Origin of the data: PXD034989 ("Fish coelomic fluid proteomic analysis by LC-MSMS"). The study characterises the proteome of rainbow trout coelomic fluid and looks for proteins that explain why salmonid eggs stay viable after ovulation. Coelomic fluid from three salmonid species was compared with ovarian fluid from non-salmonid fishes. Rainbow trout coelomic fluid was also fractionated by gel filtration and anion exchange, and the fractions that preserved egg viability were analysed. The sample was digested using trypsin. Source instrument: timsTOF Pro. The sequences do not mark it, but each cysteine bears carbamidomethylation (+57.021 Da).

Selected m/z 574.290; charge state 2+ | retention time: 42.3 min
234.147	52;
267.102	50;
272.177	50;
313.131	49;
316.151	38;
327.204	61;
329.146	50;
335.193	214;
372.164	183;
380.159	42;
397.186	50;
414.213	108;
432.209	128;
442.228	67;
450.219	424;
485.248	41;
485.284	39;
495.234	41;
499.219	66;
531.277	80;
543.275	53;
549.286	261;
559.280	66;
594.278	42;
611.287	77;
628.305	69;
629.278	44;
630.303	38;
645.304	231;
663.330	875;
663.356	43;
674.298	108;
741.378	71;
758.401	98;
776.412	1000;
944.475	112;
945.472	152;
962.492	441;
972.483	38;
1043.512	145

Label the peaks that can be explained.
234.147  y2
335.193  y3
450.219  y4
549.286  y5
663.330  y6
776.412  y7
962.492  y8
372.164  b3
485.248  b4
432.209  y4-H2O
531.277  y5-H2O
758.401  y7-H2O
944.475  y8-H2O
945.472  y8-NH3
316.151  internal VDT
327.204  internal LNV
329.146  internal NVD
414.213  internal WLN
442.228  internal LNVD

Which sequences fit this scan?
NAWLNVDTSK, probability 99%

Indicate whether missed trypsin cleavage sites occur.
None present.

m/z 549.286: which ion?
Ion: y5. m/z: 549.286. Corresponds to the last 5 residues (VDTSK), charge 1+.